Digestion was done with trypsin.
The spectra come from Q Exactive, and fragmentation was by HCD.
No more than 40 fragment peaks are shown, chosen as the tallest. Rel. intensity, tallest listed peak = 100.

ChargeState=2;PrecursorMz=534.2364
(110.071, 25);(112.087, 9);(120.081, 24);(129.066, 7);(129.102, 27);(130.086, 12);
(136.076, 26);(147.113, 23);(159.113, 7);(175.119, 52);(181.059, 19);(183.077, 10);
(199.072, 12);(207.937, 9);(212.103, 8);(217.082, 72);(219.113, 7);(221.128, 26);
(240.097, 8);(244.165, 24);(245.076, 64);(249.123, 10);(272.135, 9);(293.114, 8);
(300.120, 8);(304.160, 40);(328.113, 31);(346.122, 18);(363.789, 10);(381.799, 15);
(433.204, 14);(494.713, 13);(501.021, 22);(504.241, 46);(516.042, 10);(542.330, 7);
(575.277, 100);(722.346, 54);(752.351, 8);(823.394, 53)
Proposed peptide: DETFAAEER
Probability: 99%
Chemical formula: C44H66N12O19; Intensity explained: 65%; Bond coverage: 7 of 8; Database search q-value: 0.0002; Observed mass: 1066.458 Da; Order not shown by the fragments: D1-E2
Annotation: y1 (175.119); y2 (304.160); y3 (433.204); y4 (504.241); y5 (575.277); y6 (722.346); y7 (823.394); b2 (245.076); b3 (346.122); b3-H2O (328.113); a2 (217.082); internal-FA (219.113); internal-TF-CO (221.128); internal-TF (249.123); R-NH3 immonium (112.087); F immonium (120.081)